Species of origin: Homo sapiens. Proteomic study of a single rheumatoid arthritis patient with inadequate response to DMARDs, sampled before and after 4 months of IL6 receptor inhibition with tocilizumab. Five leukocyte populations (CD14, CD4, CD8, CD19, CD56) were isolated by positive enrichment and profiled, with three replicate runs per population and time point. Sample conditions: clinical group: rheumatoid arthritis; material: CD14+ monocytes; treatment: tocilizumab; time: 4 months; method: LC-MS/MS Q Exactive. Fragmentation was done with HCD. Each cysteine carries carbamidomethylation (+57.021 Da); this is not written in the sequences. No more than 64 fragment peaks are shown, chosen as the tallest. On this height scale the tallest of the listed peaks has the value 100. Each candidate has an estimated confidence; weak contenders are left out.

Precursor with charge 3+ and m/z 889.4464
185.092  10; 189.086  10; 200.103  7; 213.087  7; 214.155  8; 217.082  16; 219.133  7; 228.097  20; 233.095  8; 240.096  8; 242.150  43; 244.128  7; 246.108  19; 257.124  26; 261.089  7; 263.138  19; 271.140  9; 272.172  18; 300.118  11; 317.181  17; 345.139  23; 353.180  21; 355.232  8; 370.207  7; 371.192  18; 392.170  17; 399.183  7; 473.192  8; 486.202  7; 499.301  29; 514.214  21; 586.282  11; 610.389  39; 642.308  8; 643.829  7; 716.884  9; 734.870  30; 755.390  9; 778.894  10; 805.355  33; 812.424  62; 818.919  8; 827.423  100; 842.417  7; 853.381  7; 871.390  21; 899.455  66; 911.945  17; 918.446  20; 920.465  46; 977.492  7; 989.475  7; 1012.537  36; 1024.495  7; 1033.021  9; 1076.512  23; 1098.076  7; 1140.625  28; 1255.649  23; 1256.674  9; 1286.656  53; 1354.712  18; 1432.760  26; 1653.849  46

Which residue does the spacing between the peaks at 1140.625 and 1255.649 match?
The gap amounts to 115.024; the matching residue is aspartate (D) at residue mass 115.027.

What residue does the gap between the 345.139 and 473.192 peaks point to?
Measured gap 128.053 versus residue mass 128.059: a match to glutamine (Q).

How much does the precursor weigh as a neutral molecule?
Using (m/z − 1.00728) × 3, the mass is 2665.317 Da.

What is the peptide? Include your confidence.
SEQQLQLWPSDVDKLSPTDNLPR, probability 99%

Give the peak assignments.
185.09 int. PS, 189.09 a2, 214.16 int. QL-28, 217.08 b2, 242.15 int. QL, 244.13 int. DK, 257.12 int. QQ, 272.17 y2, 300.12 int. PSD, 345.14 b3, 355.23 int. LQL, 370.21 int. QQL, 473.19 b4, 499.30 y4, 514.21 int. PSDVD, 586.28 b5, 642.31 int. PSDVDK, 778.89 y14^2, 812.42 y7, 818.92 y15-17^2, 827.42 b7, 899.46 y8, 911.95 y16-17^2, 920.47 y16^2, 1012.54 y9, 1140.63 y10, 1255.65 y11, 1354.71 y12, 1653.85 y15